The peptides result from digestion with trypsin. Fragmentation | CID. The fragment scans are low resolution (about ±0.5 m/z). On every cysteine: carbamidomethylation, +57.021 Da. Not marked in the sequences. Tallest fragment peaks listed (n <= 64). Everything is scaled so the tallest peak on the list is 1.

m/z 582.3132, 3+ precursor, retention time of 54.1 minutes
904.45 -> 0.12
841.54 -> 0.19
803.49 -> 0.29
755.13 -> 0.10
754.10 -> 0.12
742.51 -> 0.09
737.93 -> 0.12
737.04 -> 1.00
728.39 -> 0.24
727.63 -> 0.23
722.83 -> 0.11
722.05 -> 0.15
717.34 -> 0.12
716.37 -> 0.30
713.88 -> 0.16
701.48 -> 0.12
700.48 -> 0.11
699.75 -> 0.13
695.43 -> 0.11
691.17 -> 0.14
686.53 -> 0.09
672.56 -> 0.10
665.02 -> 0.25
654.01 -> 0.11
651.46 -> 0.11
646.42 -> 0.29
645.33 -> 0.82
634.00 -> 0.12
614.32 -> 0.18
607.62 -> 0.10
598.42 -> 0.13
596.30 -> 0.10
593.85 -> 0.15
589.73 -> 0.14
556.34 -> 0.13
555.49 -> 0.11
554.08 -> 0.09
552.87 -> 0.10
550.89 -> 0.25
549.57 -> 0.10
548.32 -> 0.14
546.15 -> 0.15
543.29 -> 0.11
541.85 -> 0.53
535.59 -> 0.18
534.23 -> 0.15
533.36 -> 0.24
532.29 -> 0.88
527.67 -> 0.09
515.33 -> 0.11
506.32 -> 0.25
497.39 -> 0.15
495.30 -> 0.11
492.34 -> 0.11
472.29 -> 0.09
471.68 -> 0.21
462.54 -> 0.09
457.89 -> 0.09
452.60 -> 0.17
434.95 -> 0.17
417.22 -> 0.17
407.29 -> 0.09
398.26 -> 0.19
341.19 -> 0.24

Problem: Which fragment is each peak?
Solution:
m/z 417.22: y3
m/z 532.29: y4
m/z 645.33: y5
m/z 716.37: y6
m/z 803.49: y7
m/z 904.45: y8
m/z 614.32: b6
m/z 728.39: b8
m/z 841.54: b9
m/z 515.33: b11++
m/z 550.89: b12++
m/z 607.62: b13++
m/z 665.02: b14++
m/z 722.05: b15++
m/z 596.30: b6-H2O
m/z 541.85: b12-H2O++
m/z 533.36: y4 isotope
m/z 646.42: y5 isotope
m/z 717.34: y6 isotope

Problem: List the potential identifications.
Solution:
#1 SLKGDIGGLTSALDNQR (secure)

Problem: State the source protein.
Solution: Voltage-dependent R-type calcium channel subunit alpha-1E (Cacna1e, Q61290, Mus musculus), residues 856 to 872.